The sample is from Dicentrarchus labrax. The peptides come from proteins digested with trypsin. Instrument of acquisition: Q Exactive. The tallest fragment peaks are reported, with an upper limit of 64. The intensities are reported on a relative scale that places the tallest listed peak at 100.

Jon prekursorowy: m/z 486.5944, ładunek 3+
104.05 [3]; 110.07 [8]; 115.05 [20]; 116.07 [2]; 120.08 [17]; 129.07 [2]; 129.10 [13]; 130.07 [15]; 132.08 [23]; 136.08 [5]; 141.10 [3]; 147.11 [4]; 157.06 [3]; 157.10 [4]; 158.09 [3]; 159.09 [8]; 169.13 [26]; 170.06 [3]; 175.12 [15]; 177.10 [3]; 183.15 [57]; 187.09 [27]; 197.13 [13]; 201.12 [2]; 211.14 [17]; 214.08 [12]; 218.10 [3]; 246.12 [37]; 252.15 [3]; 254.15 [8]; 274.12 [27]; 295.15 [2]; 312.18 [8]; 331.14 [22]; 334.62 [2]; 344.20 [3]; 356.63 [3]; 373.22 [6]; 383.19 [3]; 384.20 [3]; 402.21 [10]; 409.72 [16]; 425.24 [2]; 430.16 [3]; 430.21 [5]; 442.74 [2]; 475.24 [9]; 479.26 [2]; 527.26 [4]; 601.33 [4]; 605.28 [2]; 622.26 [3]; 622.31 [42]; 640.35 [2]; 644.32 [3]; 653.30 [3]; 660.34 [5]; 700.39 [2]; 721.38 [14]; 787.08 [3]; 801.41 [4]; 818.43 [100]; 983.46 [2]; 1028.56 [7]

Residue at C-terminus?
Arginine (R)

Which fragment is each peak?
175.12 = y1 +R, 312.18 = y2 +H, 475.24 = y3 +Y, 622.31 = y4 +F, 721.38 = y5 +V, 818.43 = y6 +P, 409.72 = y6++, 1028.56 = y8 +PI, 274.12 = b2 +SW, 331.14 = b3 +G, 430.21 = b4 +V, 527.26 = b5 +P, 640.35 = b6 +I, 158.09 = y1-NH3, 295.15 = y2-NH3, 605.28 = y4-NH3, 801.41 = y6-NH3, 246.12 = a2, 402.21 = a4, 129.10 = internal-GV-CO, 157.10 = internal-GV, 169.13 = internal-VP-CO, 183.15 = internal-PI-CO, 197.13 = internal-VP, 211.14 = internal-PI, 254.15 = internal-GVP, 344.20 = internal-PVF, 644.32 = internal-PVFYH, 110.07 = imm(H), 120.08 = imm(F), 136.08 = imm(Y), 159.09 = imm(W)

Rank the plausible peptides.
SWGVPIPVFYHR (99%)

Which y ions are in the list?
y1, y2, y3, y4, y5, y6 and y8.

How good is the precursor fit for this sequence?
Calc. m/z 486.5945, error -0.1 ppm.